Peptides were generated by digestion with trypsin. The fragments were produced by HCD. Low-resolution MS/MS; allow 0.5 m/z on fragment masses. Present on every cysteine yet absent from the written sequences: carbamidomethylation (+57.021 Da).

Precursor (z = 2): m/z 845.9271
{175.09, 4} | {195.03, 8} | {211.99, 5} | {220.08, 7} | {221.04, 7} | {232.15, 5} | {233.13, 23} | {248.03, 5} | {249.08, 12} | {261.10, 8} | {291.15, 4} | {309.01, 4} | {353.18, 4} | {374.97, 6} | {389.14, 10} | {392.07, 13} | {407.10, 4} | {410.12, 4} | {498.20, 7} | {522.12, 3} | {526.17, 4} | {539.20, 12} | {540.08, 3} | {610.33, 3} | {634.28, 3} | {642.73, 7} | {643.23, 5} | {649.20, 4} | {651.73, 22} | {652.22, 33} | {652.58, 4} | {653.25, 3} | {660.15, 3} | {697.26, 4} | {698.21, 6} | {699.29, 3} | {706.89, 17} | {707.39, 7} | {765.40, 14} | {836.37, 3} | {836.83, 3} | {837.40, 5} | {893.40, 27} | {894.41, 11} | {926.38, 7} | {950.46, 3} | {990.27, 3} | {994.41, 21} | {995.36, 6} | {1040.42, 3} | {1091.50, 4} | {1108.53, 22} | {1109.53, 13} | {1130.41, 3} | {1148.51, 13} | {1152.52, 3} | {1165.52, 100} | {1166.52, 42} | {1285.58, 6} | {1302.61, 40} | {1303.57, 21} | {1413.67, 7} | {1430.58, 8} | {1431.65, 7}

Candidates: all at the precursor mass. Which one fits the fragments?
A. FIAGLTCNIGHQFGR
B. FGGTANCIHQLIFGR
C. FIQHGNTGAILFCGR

Option C. Matching the b and y ions to the spectrum gives 8 for A, 2 for B and 21 for C.

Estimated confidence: secure
Peak assignments: y1 +R = 175.09; y2 +G = 232.15; y3 +C = 392.07; y4 +F = 539.20; y5 +L = 652.22; y6 +I = 765.40; y7 +A = 836.37; y8 +G = 893.40; y9 +T = 994.41; y10 +N = 1108.53; y11 +G = 1165.52; y12 +H = 1302.61; y12(2+) = 651.73; y13 +Q = 1430.58; b2 +FI = 261.10; b3 +Q = 389.14; b4 +H = 526.17; b6 +GN = 697.26; b9 +TGA = 926.38; b11 +IL = 1152.52; y4-NH3 = 522.12; y5-H2O = 634.28; y10-NH3 = 1091.50; y11-NH3 = 1148.51; y12-NH3 = 1285.58; y13-NH3 = 1413.67; y13-H2O(2+) = 706.89; a2 = 233.13; a4 = 498.20; precursor-H2O(2+) = 836.83; y4 iso1 = 540.08; y8 iso1 = 894.41; y9 iso1 = 995.36; y10 iso1 = 1109.53; y11 iso1 = 1166.52; y12 iso1 = 1303.57